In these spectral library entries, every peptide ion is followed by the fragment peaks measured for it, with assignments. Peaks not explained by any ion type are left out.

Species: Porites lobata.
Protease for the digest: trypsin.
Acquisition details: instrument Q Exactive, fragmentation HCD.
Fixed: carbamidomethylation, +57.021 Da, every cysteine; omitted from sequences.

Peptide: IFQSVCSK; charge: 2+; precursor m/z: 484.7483
    72.082 ... 6 [immonium V]
    84.045 ... 8 [immonium Q-NH3]
    84.081 ... 3 [immonium K-NH3]
    86.097 ... 100 [immonium L/I]
    101.071 ... 12 [immonium Q]
    120.081 ... 37 [immonium F]
    129.102 ... 6 [y1-H2O]
    130.086 ... 4 [y1-NH3]
    133.043 ... 4 [immonium C(cam)]
    147.113 ... 7 [y1]
    233.165 ... 40 [a2]
    234.145 ... 5 [y2]
    261.159 ... 8 [b2]
    276.134 ... 5 [int FQ]
    315.166 ... 2 [int QSV]
    345.666 ... 6 [y6-H2O²⁺]
    376.164 ... 2 [y3-H2O]
    394.175 ... 13 [y3]
    493.244 ... 4 [y4]
    580.276 ... 17 [y5]
    690.321 ... 6 [y6-H2O]
    691.307 ... 12 [y6-NH3]
    708.334 ... 14 [y6]
    855.398 ... 8 [y7]
Estimated confidence: near certain

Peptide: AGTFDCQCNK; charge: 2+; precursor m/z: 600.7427
    84.045 ... 26 [immonium Q-NH3]
    84.081 ... 27 [immonium K-NH3]
    101.071 ... 20 [a2]
    120.081 ... 76 [immonium F]
    129.066 ... 19 [b2]
    129.102 ... 81 [y1-H2O]
    130.086 ... 22 [y1-NH3]
    147.113 ... 64 [y1]
    212.103 ... 23 [b3-H2O]
    230.113 ... 53 [b3]
    244.129 ... 15 [y2-NH3]
    261.156 ... 23 [y2]
    421.186 ... 30 [y3]
    486.190 ... 19 [y7²⁺]
    527.708 ... 14 [y8-H2O²⁺]
    549.244 ... 12 [y4]
    556.219 ... 23 [y9-H2O²⁺]
    591.737 ... 13 [precursor-H2O²⁺]
    709.275 ... 57 [y5]
    824.302 ... 100 [y6]
    971.370 ... 44 [y7]
Estimated confidence: near certain

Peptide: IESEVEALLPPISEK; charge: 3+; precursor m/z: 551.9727
    129.102 ... 8 [y1-H2O]
    130.086 ... 6 [y1-NH3]
    147.113 ... 10 [y1]
    215.139 ... 7 [a2]
    243.134 ... 9 [b2]
    308.196 ... 7 [int LPP]
    335.692 ... 32 [y6²⁺]
    363.187 ... 9 [y3]
    445.194 ... 5 [int ESEV]
    524.273 ... 7 [int PPISE]
    573.324 ... 20 [y5]
    652.366 ... 8 [y6-H2O]
    670.377 ... 100 [y6]
    687.320 ... 7 [b6]
    740.346 ... 5 [b7-H2O]
    758.356 ... 16 [b7]
    783.460 ... 10 [y7]
    871.439 ... 5 [b8]
Estimated confidence: near certain

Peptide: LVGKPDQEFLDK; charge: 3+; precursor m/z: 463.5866
    101.071 ... 10 [immonium Q]
    102.055 ... 4 [immonium E]
    120.081 ... 35 [immonium F]
    129.102 ... 100 [y1-H2O]
    130.086 ... 8 [y1-NH3]
    147.113 ... 18 [y1]
    185.165 ... 63 [a2]
    213.160 ... 16 [b2]
    262.139 ... 11 [y2]
    496.240 ... 22 [y8²⁺]
    522.292 ... 5 [y4]
    588.797 ... 8 [y10²⁺]
    617.258 ... 5 [int PDQEF]
    638.335 ... 5 [y11²⁺]
    779.394 ... 6 [y6]
    894.420 ... 5 [y7]
    991.472 ... 42 [y8]
Estimated confidence: near certain

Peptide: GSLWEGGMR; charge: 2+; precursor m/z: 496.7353
    84.045 ... 8 [immonium E-H2O]
    86.097 ... 100 [immonium L/I]
    102.055 ... 4 [immonium E]
    104.053 ... 6 [immonium M]
    117.066 ... 2 [a2]
    145.061 ... 4 [b2]
    159.092 ... 31 [immonium W]
    173.128 ... 5 [int SL-CO]
    175.119 ... 8 [y1]
    201.123 ... 5 [int SL]
    240.134 ... 14 [b3-H2O]
    246.091 ... 2 [int GGM]
    258.145 ... 2 [b3]
    272.176 ... 5 [int LW-CO]
    300.171 ... 5 [int LW]
    316.130 ... 2 [int WE]
    359.652 ... 7 [y6-NH3²⁺]
    368.165 ... 4 [y6²⁺]
    403.176 ... 2 [y4-NH3]
    420.202 ... 26 [y4]
    531.234 ... 4 [y5-H2O]
    549.245 ... 34 [y5]
    735.324 ... 25 [y6]
    848.414 ... 3 [y7]
Estimated confidence: near certain